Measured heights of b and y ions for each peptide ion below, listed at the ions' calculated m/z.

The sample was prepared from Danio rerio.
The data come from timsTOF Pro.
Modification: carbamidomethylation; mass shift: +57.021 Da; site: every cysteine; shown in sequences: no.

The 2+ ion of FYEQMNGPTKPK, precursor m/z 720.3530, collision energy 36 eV
741.425,"100" "y7"
311.139,"69" "b2"
872.466,"68" "y8"
627.382,"58" "y6"
440.182,"55" "b3"
244.166,"46" "y2"
570.361,"42" "y5"
1129.567,"33" "y10"
568.240,"26" "b4"
372.261,"20" "y3"
813.324,"20" "b6"
699.281,"17" "b5"
1000.524,"12" "y9"
870.345,"6" "b7"
1292.630,"6" "y11"
1068.446,"5" "b9"
473.308,"4" "y4"
1196.541,"4" "b10"

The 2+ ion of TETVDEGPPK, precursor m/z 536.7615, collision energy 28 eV
341.218,"100" "y3"
332.145,"87" "b3"
642.309,"78" "y6"
842.425,"56" "y8"
398.240,"45" "y4"
231.098,"41" "b2"
971.468,"37" "y9"
244.166,"35" "y2"
527.282,"30" "y5"
732.305,"26" "b7"
741.378,"9" "y7"

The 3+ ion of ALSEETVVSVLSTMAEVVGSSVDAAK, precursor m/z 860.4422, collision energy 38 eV
734.368,"100" "y8"
833.436,"43" "y9"
289.187,"40" "y3"
682.840,"32" "y14++"
632.316,"31" "y13++"
503.282,"30" "y5"
677.346,"30" "y7"
531.277,"27" "y11++"
272.160,"25" "b3"
218.150,"24" "y2"
566.796,"24" "y12++"
730.362,"23" "b7"
1090.062,"23" "y22++"
782.898,"22" "y16++"
590.314,"22" "y6"
631.293,"22" "b6"
932.505,"22" "y10"
726.356,"21" "y15++"
466.756,"20" "y10++"
401.203,"16" "b4"
404.214,"16" "y4"
925.482,"16" "y19++"
530.246,"15" "b5"
1015.531,"14" "b10"
1061.547,"13" "y11"
875.948,"12" "y18++"
1132.584,"12" "y12"
916.462,"12" "b9"
1215.647,"12" "b12"
829.430,"11" "b8"
1128.615,"10" "b11"
832.432,"6" "y17++"
1263.625,"6" "y13"

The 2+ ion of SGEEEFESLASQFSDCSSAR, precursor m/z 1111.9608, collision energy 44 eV
532.189,"100" "b5"
1441.612,"93" "b13"
782.310,"77" "y7"
695.278,"70" "y6"
679.257,"58" "b6"
808.300,"53" "b7"
403.146,"50" "b4"
420.220,"50" "y4"
929.378,"46" "y8"
1215.506,"46" "y11"
333.188,"45" "y3"
1144.469,"40" "y10"
1294.543,"24" "b12"
895.332,"23" "b8"
1079.453,"23" "b10"
246.156,"21" "y2"
274.103,"12" "b3"
580.251,"10" "y5"
1057.437,"10" "y9"
1166.485,"10" "b11"
1415.622,"10" "y13"
1008.416,"9" "b9"
1328.590,"9" "y12"

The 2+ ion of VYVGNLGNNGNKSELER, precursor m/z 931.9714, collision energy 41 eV
932.480,"100" "y8"
1046.522,"32" "y9"
646.356,"28" "b6"
304.162,"27" "y2"
417.246,"27" "y3"
263.139,"26" "b2"
533.272,"26" "b5"
633.320,"24" "y5"
703.377,"20" "b7"
931.463,"20" "b9"
419.229,"16" "b4"
546.288,"14" "y4"
875.458,"14" "y7"
988.485,"14" "b10"
761.415,"12" "y6"
1217.587,"11" "y11"
1160.565,"6" "y10"

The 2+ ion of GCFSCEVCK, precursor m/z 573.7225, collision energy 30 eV
695.285,"100" "y5"
929.386,"79" "y7"
307.143,"45" "y2"
406.212,"36" "y3"
782.317,"27" "y6"
218.059,"22" "b2"
535.254,"21" "y4"
365.128,"16" "b3"
741.233,"16" "b6"
452.160,"9" "b4"
612.190,"4" "b5"
840.302,"4" "b7"